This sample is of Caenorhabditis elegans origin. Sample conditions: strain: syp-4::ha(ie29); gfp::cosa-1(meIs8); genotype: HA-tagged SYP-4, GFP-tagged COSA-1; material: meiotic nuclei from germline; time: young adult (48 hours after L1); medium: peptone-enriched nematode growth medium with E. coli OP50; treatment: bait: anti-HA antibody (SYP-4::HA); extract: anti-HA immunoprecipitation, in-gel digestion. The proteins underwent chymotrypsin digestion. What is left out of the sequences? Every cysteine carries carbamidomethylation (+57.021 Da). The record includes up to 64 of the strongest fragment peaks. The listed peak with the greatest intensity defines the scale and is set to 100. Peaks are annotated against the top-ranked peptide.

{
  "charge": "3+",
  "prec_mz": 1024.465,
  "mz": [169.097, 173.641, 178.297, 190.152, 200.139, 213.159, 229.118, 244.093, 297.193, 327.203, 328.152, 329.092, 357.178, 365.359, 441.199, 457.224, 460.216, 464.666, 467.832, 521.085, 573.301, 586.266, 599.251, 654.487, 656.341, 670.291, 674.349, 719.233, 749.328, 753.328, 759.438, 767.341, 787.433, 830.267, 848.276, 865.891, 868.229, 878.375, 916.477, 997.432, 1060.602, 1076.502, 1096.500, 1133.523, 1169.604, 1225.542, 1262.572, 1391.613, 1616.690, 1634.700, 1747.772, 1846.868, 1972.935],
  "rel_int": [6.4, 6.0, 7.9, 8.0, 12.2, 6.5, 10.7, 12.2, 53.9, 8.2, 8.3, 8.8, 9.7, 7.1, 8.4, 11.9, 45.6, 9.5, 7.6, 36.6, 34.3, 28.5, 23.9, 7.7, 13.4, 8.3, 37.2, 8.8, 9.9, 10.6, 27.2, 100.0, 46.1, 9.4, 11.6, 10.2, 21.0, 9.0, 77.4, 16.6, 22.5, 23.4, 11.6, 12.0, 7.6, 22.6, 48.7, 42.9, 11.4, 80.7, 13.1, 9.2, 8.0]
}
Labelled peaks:
767.341: y6
1634.700: b14
916.477: b8
297.193: internal PAK
1262.572: b11
787.433: b7
460.216: b4
1391.613: b12
674.349: b6
573.301: b5
586.266: internal PAKCE
759.438: a7
599.251: y4
1076.502: b9
1225.542: y10
997.432: y8
656.341: b6-H2O
1747.772: b15
244.093: internal EN
200.139: internal AK
1133.523: b10
457.224: internal PAKC
1096.500: y9
1616.690: b14-H2O
229.118: internal DI
753.328: b13²⁺
749.328: y6-H2O
357.178: internal NEL
1846.868: b16
878.375: y7-H2O
670.291: y5
328.152: internal TEP
213.159: internal LV
169.097: internal PA
Sequence: RSTDITIECGEENELVEVTEPAKCEY
Reliability: confident
Formula: C127H203N33O51S2
Backbone bonds with an ion: 18 of 25
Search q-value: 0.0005
Species: Caenorhabditis elegans
Order taken from the database: R1-D4, T19-E20, K23-Y26